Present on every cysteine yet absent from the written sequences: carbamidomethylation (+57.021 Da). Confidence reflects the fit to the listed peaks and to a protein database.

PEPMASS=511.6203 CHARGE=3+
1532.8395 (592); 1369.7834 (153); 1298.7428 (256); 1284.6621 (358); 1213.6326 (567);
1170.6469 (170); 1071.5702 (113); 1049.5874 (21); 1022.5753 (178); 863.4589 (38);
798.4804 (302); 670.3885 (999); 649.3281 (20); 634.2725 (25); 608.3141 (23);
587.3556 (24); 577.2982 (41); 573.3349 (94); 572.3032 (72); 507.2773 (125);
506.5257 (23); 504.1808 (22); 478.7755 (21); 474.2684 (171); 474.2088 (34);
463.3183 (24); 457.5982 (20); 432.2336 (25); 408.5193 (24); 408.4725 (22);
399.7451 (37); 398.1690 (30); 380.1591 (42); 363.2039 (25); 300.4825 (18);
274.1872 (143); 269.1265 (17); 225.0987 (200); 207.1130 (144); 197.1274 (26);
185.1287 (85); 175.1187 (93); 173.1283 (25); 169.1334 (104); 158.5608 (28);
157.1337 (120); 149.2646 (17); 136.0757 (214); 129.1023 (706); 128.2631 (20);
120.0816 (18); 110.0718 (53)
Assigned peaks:
136.0757	imm Y
169.1334	int. PV-CO
175.1187	y(1)
197.1274	int. PV
207.1130	a(2)
274.1872	y(2)
363.2039	b(3)
399.7451	y(7)^2
432.2336	b(8)^2
474.2684	y(4)
478.7755	y(9)^2
573.3349	y(5)
577.2982	b(5)
670.3885	y(6)
798.4804	y(7)
863.4589	b(8)
1071.5702	y(10)
1170.6469	y(11)
1298.7428	y(12)
1369.7834	y(13)
1532.8395	parent
What it could be:
* YAKVDGTKPVAEVR (0.99)
Modified residues: none
Theoretical neutral mass: 1531.8358 Da
Precursor mass error: +2.1 ppm
Matched intensity: 56%
Source protein: Adenylate kinase (adk, P69442)
Protein positions: 193-206
Residues whose order the peaks leave open: G6-T7, A11-E12

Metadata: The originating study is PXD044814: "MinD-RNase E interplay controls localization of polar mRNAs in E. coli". Source species: Escherichia coli. Proteolysis was carried out with trypsin. Acquisition was done on Q Exactive Plus. Processing: isotope clusters collapsed and converted to charge 1; other peaks left as measured.